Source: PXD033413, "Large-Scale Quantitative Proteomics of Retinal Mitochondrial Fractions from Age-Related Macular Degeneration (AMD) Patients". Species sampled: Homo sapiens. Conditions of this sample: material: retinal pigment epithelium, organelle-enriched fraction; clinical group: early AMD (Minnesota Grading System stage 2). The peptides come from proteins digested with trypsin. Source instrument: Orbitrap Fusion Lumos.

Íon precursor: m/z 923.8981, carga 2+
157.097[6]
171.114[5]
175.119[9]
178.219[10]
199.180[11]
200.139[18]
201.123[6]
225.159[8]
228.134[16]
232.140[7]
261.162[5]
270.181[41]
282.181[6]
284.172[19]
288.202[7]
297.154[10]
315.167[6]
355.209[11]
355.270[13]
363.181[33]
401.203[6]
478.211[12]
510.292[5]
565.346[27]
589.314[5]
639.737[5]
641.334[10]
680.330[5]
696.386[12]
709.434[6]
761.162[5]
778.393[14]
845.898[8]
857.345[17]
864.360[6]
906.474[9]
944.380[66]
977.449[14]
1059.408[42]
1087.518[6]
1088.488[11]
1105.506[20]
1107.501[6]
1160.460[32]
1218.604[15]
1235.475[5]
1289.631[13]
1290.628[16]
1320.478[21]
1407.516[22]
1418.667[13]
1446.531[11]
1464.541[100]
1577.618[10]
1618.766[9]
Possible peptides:
1. VGLIGSC[Carbamidomethyl]TN[Deamidated]SSYEDMGR: 99%
Molecular formula: C74H119N21O30S2
Monoisotopic mass: 1845.7873 Da
Mass error: -3.1 ppm
Explained intensity: 52%
Cleavages seen: 13 of 16
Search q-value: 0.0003
Protein: Aconitate hydratase, mitochondrial (ACO2, Q99798)
Organism: Homo sapiens
Measured neutral mass: 1845.782 Da
Order not fixed by the main ion series: V1-G2, S11-E13
Fragment ions: 1464.541 (y13), 944.380 (y8), 1059.408 (y9), 270.181 (b3), 363.181 (y3), 1160.460 (y10), 1407.516 (y12), 1320.478 (y11), 857.345 (y7), 478.211 (y4), 1446.531 (y13-H2O), 1577.618 (y14), 175.119 (y1), 232.140 (y2), 157.097 (b2), 171.114 (internal GL)